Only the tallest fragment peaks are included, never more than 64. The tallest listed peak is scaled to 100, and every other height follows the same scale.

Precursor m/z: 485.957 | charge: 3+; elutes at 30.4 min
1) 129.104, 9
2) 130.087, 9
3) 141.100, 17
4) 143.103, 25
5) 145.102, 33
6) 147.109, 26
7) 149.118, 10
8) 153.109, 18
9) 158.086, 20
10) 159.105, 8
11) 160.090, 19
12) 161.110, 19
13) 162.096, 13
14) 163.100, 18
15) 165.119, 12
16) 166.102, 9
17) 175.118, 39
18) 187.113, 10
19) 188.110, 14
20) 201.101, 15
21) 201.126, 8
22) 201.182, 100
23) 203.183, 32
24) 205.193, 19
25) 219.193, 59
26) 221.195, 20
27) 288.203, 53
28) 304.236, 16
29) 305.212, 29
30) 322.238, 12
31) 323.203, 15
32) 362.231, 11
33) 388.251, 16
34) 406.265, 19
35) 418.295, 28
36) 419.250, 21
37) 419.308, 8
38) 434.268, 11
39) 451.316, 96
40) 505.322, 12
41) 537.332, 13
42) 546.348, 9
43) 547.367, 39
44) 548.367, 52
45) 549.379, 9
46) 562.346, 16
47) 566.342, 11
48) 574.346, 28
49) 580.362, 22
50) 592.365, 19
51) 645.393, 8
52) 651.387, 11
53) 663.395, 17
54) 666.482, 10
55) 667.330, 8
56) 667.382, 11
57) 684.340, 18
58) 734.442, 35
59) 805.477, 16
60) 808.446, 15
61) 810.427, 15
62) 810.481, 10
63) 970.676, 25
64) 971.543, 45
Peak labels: 451.316 -> y1, 734.442 -> b5, 305.212 -> cleaved tag, 574.346 -> b3-H2O, 580.362 -> y2, 592.365 -> b3, 406.265 -> b1, 663.395 -> b4, 562.346 -> y2-H2O, 805.477 -> b6, 505.322 -> b2, 651.387 -> y3, 645.393 -> b4-H2O
Putative peptide: [iTRAQ8plex]-TVSAAAAEK[iTRAQ8plex]
Assignment confidence: very strong
Alternative assignments: n/a
Theoretical neutral mass: 1454.8554 Da
Observed mass: 1454.849 Da
Order taken from the database: none

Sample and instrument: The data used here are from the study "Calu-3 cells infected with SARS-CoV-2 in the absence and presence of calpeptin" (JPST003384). Material from Homo sapiens was analysed. Recorded for this sample: strain: Calu-3; material: cells. The peptides result from digestion with trypsin. Tandem mass spectra were obtained on TripleTOF 5600.